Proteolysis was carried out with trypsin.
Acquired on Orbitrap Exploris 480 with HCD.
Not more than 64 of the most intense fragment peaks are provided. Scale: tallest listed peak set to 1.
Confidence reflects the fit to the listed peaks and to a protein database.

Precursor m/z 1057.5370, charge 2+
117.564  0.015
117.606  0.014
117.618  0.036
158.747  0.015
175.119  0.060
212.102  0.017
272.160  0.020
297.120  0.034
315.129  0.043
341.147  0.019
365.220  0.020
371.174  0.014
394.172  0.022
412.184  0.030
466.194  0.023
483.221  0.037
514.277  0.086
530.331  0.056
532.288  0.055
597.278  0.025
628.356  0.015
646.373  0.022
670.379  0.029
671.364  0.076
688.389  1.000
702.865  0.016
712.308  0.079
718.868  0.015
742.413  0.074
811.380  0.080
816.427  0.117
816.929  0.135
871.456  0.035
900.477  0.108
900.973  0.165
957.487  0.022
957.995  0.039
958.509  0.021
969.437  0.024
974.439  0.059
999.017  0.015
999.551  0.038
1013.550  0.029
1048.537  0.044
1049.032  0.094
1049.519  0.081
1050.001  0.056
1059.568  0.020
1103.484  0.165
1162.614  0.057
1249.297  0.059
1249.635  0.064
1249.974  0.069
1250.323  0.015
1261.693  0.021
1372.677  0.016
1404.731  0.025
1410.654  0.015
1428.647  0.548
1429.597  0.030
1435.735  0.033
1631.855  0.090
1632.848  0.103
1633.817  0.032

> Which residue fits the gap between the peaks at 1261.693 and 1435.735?
The spacing comes out at 174.042. That corresponds to cysteine (C) with propionamide, residue mass 174.046.

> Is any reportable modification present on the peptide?
Yes. Present: propionamide on C8.

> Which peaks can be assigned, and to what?
ion	m/z
y1 +R	175.119
y4 +LIE	530.331
y6 +PD	742.413
y7 +E	871.456
y8 +K	999.551
y9 +Y	1162.614
y10 +V	1261.693
y11 +C(pam)	1435.735
y13 +PV	1631.855
y13++	816.427
y15++ +PA	900.477
y16++ +N	957.487
b3 +EAN	315.129
b4 +P	412.184
b5 +A	483.221
b12	1372.677
b3-H2O	297.120
b4-H2O	394.172
b5-NH3	466.194
parent-H2O++	1048.537
parent-NH3++	1049.032
int(PAPV)	365.220
int(PVC(pam))	371.174
y13++ iso1	816.929
y15++ iso1	900.973
y16++ iso1	957.995
y13 iso1	1632.848

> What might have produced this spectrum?
EANPAPVC(pam)VYKEPDLIER
Assignment confidence: fairly confident